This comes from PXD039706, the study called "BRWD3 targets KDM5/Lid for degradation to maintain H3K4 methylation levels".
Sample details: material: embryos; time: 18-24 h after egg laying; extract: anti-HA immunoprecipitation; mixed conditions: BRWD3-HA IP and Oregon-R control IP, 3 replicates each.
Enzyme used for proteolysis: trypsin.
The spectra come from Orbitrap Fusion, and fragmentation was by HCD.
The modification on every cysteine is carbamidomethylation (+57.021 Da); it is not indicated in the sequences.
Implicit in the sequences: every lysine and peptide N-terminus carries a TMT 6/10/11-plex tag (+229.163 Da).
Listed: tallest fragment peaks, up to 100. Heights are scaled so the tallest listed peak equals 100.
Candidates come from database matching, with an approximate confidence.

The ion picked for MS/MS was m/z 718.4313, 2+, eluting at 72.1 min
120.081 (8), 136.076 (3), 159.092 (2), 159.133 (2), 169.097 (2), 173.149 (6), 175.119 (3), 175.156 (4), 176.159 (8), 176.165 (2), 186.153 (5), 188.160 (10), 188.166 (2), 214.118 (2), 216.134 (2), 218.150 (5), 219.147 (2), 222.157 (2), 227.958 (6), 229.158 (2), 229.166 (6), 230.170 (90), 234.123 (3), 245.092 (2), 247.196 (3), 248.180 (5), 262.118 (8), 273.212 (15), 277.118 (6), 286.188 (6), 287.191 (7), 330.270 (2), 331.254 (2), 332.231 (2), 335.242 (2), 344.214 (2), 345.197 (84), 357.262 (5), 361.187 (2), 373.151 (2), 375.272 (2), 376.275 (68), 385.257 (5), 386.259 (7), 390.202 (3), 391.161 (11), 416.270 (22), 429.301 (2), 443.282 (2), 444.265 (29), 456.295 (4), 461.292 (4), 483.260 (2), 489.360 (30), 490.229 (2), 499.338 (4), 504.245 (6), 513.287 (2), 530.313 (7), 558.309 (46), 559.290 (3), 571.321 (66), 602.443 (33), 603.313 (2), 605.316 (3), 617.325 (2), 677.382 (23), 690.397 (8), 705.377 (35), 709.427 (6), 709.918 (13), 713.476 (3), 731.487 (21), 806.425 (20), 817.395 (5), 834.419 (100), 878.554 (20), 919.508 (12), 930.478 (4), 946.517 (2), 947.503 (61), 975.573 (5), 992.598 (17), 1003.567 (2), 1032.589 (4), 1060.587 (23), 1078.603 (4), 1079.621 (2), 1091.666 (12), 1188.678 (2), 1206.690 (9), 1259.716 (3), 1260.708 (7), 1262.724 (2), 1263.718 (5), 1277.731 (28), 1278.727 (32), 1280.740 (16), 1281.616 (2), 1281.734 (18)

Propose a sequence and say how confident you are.
DVNFELIK (prob. 99%)

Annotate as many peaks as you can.
376.275: y1; 489.360: y2; 602.443: y3; 731.487: y4; 878.554: y5; 992.598: y6; 1091.666: y7; 345.197: b1; 444.265: b2; 558.309: b3; 705.377: b4; 834.419: b5; 947.503: b6; 1060.587: b7; 713.476: y4-H2O; 975.573: y6-NH3; 817.395: b5-NH3; 930.478: b6-NH3; 416.270: a2; 530.313: a3; 677.382: a4; 806.425: a5; 919.508: a6; 1032.589: a7; 709.427: parent-H2O(2+); 709.918: parent-NH3(2+); 214.118: internal VN; 234.123: internal NF-CO; 262.118: internal NF; 277.118: internal FE; 361.187: internal VNF; 373.151: internal NFE-H2O; 390.202: internal FEL; 391.161: internal NFE; 490.229: internal VNFE; 504.245: internal NFEL; 120.081: immonium F; 230.170: intact tag

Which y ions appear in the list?
y1, y2, y3, y4, y5, y6 and y7.

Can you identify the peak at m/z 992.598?
At m/z 992.598 the ion is y6, which denotes the last 6 residues (NFELIK), charge 1+.

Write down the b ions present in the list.
b1, b2, b3, b4, b5, b6 and b7.